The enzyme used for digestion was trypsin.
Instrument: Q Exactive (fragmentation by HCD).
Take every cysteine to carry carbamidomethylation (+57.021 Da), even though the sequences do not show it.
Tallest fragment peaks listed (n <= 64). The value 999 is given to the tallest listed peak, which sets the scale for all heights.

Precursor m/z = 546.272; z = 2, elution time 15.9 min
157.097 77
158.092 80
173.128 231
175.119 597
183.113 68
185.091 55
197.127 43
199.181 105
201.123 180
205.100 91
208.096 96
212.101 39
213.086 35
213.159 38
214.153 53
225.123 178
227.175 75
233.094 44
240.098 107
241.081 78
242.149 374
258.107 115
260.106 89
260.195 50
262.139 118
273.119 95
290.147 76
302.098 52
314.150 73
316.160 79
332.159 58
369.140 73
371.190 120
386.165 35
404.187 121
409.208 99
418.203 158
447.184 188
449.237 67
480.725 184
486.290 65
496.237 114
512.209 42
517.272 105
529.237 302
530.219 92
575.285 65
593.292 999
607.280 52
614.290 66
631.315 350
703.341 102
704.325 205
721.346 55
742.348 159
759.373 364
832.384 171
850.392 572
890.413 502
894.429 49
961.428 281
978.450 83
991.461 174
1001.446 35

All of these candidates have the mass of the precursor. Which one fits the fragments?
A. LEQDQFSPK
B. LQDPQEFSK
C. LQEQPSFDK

Option C.

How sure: 99%
Fragment matches:
a2: 214.153
b2-NH3: 225.123
b2: 242.149
y2: 262.139
int PSF-H2O: 314.150
int PSF: 332.159
b3: 371.190
int QEQ: 386.165
y3: 409.208
int PSFD: 447.184
y8-H2O++: 480.725
y4: 496.237
y5-H2O: 575.285
y5: 593.292
y6-H2O: 703.341
y6-NH3: 704.325
y6: 721.346
y7-H2O: 832.384
y7: 850.392
y8-NH3: 961.428
y8: 978.450
Likely co-fragmented peptide: VTMQNLNDR (2+), giving y1 175.119, b2 201.123, y2 290.147, y3 404.187, y4 517.272, y5 631.315, y6 759.373, y7 890.413, y8 991.461